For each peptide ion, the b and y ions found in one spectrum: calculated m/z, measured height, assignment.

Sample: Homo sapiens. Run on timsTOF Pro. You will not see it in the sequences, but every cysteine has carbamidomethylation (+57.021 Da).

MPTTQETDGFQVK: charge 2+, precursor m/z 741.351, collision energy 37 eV
229.101 650 b2
330.148 706 b3
374.240 547 y3
431.196 769 b4
521.308 761 y4
559.254 967 b5
578.330 571 y5
688.297 999 b6
693.357 71 y6
789.345 198 b7
794.404 516 y7
904.372 547 b8
923.447 436 y8
1051.505 856 y9
1108.462 428 b10
1152.553 539 y10
1236.520 71 b11
1253.601 190 y11

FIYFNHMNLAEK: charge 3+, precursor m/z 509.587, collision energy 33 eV
261.160 963 b2
347.193 604 y3
460.277 920 y4
534.242 568 b8++
552.269 999 y9++
574.320 474 y5
633.800 395 y10++
690.342 762 y11++
705.360 439 y6
1103.530 402 y9

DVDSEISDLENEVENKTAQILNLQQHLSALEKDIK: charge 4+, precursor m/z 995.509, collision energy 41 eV
330.130 987 b3
546.204 999 b5
659.288 840 b6
746.320 548 b7
974.431 621 b9

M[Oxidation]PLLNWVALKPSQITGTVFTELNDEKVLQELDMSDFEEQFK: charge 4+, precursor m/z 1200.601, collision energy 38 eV
551.282 527 y4
585.307 505 b5
771.386 472 b6
854.976 483 b15++
934.011 999 b17++
941.491 615 b8
942.420 329 y7
1029.452 230 y8
1054.575 362 b9
1057.079 856 b19++
1546.226 593 y26++

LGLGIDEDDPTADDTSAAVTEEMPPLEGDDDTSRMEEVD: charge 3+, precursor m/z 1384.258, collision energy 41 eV
233.113 355 y2
362.156 318 y3
622.239 270 y5
749.286 426 y13++
778.340 289 y6
813.399 200 b8
865.372 166 y7
902.881 999 y16++
928.426 100 b9
968.401 363 y17++
1032.922 429 y18++
1097.444 314 y19++
1126.526 222 b11
1147.967 181 y20++
1197.502 240 y21++
1197.563 166 b12
1233.020 78 y22++
1268.539 67 y23++
1311.500 41 y11
1368.522 155 y12
1477.605 285 y27++
1497.565 274 y13
1513.124 141 y28++
1615.697 166 b16
1686.734 81 b17

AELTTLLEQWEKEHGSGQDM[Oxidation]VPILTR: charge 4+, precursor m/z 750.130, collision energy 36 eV
300.197 327 y5++
314.171 242 b3
389.251 345 y3
415.219 373 b4
502.335 153 y4
599.388 999 y5
629.350 210 b6
698.456 263 y6
713.859 466 y13++
842.428 323 y15++
999.989 455 y17++
1064.018 199 y18++
1077.011 395 b19++
1128.539 327 y19++
1150.529 188 b20++
1185.081 228 y20++
1289.652 64 y12